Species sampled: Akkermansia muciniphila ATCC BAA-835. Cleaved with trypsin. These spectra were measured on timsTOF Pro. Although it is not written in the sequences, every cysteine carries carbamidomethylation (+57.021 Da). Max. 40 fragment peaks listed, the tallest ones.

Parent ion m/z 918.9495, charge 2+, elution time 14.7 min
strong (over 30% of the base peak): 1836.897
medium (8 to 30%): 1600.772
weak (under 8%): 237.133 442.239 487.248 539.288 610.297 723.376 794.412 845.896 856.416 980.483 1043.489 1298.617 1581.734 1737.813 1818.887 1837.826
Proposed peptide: VHPEFLAGEGFNPSHAK (confidence 99%)
Elemental formula: C84H121N23O24; Mass error: -6.0 ppm; Cleavages seen: 9 of 16; Protein: Polyphosphate kinase-2-related domain-containing protein (Amuc_0478, B2UNU6); Species: Akkermansia muciniphila; Measured neutral mass: 1835.884 Da
Fragment annotation: b2 = 237.133; y4 = 442.239; y5 = 539.288; b5 = 610.297; b6 = 723.376; b7 = 794.412; b16++ = 845.896; b9 = 980.483; y10 = 1043.489; b12 = 1298.617; y15 = 1600.772; y16 = 1737.813; precursor = 1836.897